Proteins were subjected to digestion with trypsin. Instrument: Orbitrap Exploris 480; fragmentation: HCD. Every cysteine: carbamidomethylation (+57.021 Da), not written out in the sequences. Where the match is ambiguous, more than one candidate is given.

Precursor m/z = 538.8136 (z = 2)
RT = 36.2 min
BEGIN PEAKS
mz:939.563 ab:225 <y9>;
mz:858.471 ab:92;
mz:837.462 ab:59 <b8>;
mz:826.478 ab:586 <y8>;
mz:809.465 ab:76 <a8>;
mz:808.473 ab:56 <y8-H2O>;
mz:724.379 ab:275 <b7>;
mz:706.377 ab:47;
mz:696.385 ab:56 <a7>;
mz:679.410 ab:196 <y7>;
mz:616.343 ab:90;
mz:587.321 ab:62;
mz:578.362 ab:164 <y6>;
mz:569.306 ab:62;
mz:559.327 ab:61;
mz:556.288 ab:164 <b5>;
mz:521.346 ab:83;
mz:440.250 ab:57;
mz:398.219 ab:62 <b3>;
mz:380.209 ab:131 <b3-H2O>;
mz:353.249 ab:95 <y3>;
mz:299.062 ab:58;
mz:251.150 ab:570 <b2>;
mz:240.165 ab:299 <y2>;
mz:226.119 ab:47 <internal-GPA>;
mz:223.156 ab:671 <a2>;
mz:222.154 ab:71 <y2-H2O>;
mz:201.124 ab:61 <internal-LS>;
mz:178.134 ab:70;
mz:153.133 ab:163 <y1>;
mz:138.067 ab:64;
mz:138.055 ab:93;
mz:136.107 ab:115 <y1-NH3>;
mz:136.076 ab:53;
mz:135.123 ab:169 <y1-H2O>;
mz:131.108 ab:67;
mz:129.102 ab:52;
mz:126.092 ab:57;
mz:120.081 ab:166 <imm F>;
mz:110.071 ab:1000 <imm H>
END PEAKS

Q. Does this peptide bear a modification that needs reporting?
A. Yes. Mods: a heavy SILAC label on K10.

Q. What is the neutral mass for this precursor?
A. Using (m/z − 1.00728) × 2, the mass is 1075.613 Da.

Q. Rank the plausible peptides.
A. HLFTGPALSK[Label:13C(6)]
Posterior probability: 99%
Other contenders: none in contention

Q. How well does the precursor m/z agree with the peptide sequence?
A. Taking 538.8134 as the calculated m/z, the error equals +0.5 ppm.

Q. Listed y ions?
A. y1, y2, y3, y6, y7, y8 and y9.